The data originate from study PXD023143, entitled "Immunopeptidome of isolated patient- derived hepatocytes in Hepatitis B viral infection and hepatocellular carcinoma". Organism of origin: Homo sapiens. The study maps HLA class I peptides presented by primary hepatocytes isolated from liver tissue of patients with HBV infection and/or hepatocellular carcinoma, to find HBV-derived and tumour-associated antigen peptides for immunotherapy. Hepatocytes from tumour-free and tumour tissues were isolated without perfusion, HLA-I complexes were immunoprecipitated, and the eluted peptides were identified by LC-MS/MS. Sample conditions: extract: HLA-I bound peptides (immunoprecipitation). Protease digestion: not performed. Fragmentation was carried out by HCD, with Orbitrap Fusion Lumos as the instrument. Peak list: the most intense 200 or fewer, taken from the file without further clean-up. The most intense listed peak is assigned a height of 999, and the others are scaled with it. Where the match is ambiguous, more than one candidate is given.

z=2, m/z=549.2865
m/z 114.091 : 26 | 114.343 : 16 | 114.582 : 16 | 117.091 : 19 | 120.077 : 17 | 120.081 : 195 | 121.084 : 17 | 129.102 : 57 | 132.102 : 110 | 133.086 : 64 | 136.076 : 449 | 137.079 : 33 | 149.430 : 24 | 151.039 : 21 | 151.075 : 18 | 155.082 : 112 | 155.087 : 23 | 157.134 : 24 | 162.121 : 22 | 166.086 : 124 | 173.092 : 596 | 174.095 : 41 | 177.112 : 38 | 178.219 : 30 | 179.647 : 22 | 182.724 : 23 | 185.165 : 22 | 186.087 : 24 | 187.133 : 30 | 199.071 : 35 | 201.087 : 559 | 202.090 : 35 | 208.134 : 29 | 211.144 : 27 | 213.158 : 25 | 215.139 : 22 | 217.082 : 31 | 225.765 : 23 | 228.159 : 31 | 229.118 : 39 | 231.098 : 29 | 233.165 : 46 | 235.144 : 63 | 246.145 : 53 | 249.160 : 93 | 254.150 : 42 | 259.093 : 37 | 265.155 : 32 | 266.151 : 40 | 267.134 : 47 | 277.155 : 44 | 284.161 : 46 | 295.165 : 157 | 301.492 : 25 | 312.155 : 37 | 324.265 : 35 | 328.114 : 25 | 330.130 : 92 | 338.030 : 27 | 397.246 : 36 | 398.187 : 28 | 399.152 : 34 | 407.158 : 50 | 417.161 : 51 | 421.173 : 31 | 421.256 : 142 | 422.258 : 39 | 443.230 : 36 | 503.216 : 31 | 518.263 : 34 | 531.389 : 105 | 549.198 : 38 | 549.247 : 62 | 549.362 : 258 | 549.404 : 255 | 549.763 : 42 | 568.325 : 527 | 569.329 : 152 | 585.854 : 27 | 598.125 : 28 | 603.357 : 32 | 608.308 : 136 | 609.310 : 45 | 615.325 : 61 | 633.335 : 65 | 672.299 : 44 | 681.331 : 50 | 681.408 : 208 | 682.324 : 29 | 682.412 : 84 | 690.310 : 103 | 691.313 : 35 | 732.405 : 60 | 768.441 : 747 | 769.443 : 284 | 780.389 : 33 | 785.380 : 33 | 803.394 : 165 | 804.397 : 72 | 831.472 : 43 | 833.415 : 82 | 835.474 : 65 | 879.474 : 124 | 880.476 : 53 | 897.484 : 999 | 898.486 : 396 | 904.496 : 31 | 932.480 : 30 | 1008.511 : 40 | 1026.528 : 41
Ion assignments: 166.086 = y1 +F; 265.155 = y2 +V; 421.256 = y3 +R; 568.325 = y4 +F; 681.408 = y5 +L; 768.441 = y6 +S; 897.484 = y7 +E; 1026.528 = y8 +E; 201.087 = b2 +AE; 330.130 = b3 +E; 417.161 = b4 +S; 833.415 = b7 +LFR; 932.480 = b8 +V; 879.474 = y7-18; 1008.511 = y8-18; 399.152 = b4-18; 173.092 = a2; 199.071 = int. ES-18; 217.082 = int. ES; 231.098 = int. EE-28; 259.093 = int. EE; 120.081 = immonium F; 121.084 = immonium F M+1; 174.095 = a2 M+1; 202.090 = b2 M+1; 422.258 = y3 M+1; 569.329 = y4 M+1; 682.412 = y5 M+1; 769.443 = y6 M+1; 880.476 = y7-18 M+1; 898.486 = y7 M+1
Peptide: AEESLFRVF (firm)
Mods: none; Calculated mass: 1096.5553 Da; Precursor error: +2.9 ppm; Share of listed intensity explained: 57%; Backbone bonds with an ion: 8 of 8; Taxon: Homo sapiens; Observed mass: 1096.558 Da